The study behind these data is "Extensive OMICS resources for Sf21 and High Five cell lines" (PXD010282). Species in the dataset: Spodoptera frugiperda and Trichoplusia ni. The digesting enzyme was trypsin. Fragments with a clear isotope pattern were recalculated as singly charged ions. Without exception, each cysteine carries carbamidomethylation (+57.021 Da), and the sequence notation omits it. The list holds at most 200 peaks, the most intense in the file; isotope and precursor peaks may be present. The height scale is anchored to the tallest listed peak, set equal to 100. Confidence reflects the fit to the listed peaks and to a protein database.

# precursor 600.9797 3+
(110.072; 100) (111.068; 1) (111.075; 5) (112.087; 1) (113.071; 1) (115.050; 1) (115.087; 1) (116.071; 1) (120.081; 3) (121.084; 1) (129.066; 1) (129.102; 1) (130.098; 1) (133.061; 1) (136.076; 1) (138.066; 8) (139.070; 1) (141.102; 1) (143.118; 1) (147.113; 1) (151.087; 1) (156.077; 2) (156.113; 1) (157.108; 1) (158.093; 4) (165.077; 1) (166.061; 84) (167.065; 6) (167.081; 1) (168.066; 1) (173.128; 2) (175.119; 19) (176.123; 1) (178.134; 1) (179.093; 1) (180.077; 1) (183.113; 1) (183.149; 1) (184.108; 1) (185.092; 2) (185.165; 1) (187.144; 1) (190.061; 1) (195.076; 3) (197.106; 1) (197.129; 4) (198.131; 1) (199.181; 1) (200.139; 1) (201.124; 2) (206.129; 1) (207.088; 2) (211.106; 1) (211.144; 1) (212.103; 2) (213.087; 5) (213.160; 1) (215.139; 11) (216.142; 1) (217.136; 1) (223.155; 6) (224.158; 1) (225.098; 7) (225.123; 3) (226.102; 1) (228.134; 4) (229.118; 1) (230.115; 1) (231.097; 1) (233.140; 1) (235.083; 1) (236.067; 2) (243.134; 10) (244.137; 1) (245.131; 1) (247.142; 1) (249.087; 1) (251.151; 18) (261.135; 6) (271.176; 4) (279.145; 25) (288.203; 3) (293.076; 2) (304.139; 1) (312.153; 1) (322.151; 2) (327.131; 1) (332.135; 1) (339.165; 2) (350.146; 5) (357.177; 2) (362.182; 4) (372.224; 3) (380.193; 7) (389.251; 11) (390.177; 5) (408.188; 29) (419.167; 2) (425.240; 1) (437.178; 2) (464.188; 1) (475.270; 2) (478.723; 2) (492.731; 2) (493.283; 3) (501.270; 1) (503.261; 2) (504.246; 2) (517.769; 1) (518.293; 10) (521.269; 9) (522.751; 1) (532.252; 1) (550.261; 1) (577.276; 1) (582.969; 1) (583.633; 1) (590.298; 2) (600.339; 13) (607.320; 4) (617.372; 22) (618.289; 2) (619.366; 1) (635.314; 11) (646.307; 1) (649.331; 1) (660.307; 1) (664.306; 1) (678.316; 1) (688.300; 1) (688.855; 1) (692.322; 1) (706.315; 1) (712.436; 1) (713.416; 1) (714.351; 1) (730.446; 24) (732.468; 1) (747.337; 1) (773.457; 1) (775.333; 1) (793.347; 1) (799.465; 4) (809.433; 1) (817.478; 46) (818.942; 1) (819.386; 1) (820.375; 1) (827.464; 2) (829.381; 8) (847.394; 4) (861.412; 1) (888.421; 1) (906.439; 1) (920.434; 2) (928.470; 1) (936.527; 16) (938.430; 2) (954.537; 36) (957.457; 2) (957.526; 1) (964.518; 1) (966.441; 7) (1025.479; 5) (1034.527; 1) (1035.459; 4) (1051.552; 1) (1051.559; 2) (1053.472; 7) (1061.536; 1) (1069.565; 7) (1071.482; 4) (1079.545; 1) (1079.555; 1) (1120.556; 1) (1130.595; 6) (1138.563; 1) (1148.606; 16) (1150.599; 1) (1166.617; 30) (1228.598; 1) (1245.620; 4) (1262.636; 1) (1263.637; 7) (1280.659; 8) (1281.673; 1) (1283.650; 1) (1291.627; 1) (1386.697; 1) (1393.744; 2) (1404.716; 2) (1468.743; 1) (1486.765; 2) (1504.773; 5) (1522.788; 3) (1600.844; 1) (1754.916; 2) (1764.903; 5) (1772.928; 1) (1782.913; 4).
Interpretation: [Formyl]-HLEINPDHSIVETLR (highly likely, 90%)
Mods: formylation on the N-terminus
Calculated mass: 1799.9166 Da
Precursor mass error: +0.4 ppm
Share of listed intensity explained: 79%
Backbone bonds with an ion: 13 of 14
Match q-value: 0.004
Peak annotations:
immonium H: 110.072
b1: 166.061
y7: 817.478
y8: 954.537
y10: 1166.617
b3: 408.188
b2: 279.145
y6: 730.446
y1: 175.119
a2: 251.151
y10-H2O: 1148.606
y8-H2O: 936.527
y3: 389.251
b5: 635.314
internal-TL: 215.139
y4: 518.293
internal-LE: 243.134
b4: 521.269
a1: 138.066
b7-H2O: 829.381
y11: 1280.659
b9-H2O: 1053.472
a3: 380.193
b8-H2O: 966.441
internal-HS: 225.098
y11-NH3: 1263.637
y9: 1069.565
b1 isotope: 167.065
internal-PD: 213.087
y13-H2O: 1504.773
internal-PDH: 350.146
immonium H isotope: 111.075
b3-H2O: 390.177
a5: 607.320
y2-NH3: 271.176
b7: 847.394
y1-NH3: 158.093
internal-TL-H2O: 197.129
y7-H2O: 799.465
internal-IN: 228.134
b9: 1071.482
y13: 1522.788
y2: 288.203
y3-NH3: 372.224
internal-LE-H2O: 225.123
b8++: 492.731
internal-NP: 212.103
internal-PD-CO: 185.092
internal-EIN-H2O: 339.165
b4-H2O: 503.261
internal-SI-CO: 173.128
internal-EIN: 357.177
internal-SI: 201.124
y12: 1393.744
internal-PDHS: 437.178
internal-HS-H2O: 207.088
b5-NH3: 618.289
internal-TL-CO: 187.144
y1 isotope: 176.123
internal-NPD: 327.131
y4-NH3: 501.270
y9-H2O: 1051.552
immonium R-NH3: 112.087
internal-SI-H2O: 183.113
internal-VE: 229.118
internal-NPDH: 464.188
internal-LE isotope: 244.137
internal-TL isotope: 216.142
internal-PDHSIV: 649.331
internal-IV: 213.160
internal-IV-CO: 185.165
y11 isotope: 1281.673
internal-IN-CO: 200.139
b6-H2O: 714.351
internal-PDHSI: 550.261
internal-HS isotope: 226.102
internal-VE-H2O: 211.106
internal-NP-CO: 184.108
y1-H2O: 157.108
y14-H2O++: 809.433
b11: 1283.650
b1 2nd isotope: 168.066
y12-NH3++: 688.855
internal-ET: 231.097
y6-H2O: 712.436
internal-TL-H2O isotope: 198.131
y6-NH3: 713.416
a1 isotope: 139.070